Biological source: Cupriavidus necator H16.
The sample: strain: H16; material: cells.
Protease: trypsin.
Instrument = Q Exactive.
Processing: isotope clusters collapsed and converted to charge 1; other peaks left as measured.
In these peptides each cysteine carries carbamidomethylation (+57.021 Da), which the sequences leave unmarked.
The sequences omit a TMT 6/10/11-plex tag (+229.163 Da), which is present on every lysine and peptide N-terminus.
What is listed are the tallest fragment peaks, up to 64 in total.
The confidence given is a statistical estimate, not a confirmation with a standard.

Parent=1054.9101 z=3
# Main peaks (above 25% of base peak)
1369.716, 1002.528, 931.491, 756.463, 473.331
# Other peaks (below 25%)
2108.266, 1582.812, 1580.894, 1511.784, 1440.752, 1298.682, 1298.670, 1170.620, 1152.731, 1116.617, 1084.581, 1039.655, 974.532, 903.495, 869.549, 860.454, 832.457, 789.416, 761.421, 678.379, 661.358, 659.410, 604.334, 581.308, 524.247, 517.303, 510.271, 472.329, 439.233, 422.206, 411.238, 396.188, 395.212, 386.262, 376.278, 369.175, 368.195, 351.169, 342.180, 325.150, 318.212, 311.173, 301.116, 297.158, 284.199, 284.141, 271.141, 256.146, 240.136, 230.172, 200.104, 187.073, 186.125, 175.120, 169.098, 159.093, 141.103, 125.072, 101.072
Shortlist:
* GVMSGQAAAPAQAAAAGAGGGELGLLPWPK [confident, 99%]
Molecular formula: C135[13C]8H230N36[15N]2O40S | Calculated mass: 3161.7061 Da | Precursor mass error: +0.7 ppm | Share of listed intensity explained: 92% | Backbone bonds with an ion: 21 of 29 | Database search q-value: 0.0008 | Order not fixed by the main ion series: G1-V2, P10-A11, G17-E22, G24-L25
Peak annotations: 473.33 y2 | 1002.53 b9 | 756.46 y4 | 931.49 b8 | 1369.72 b13 | 297.16 int(PAQ) | 860.45 b7 | 230.17 cleaved tag | 1440.75 b14 | 368.20 int(APAQ) | 789.42 b6 | 869.55 y5 | 376.28 y1 | 1039.66 y7 | 659.41 y3 | 439.23 int(PAQAA) | 510.27 int(PAQAAA) | 1170.62 b11 | 1298.67 b12 | 1511.78 b15 | 284.14 int(PW) | 517.30 b3 | 169.10 int(AP) | 1582.81 b16 | 256.15 int(PW-CO) | 386.26 b2 | 974.53 a9 | 200.10 int(QA) | 761.42 a6 | 159.09 imm. W | 604.33 b4 | 271.14 int(QAA) | 101.07 imm. Q | 661.36 b5 | 1152.73 y8 | 141.10 int(AP-CO) | 311.17 int(AAAP) | 240.14 int(AAP) | 1116.62 y22 2+ | 832.46 a7 | 301.12 int(GGGE) | 342.18 int(QAAA) | 187.07 int(GE) | 903.50 a8 | 284.20 int(LGL) | 1580.89 y14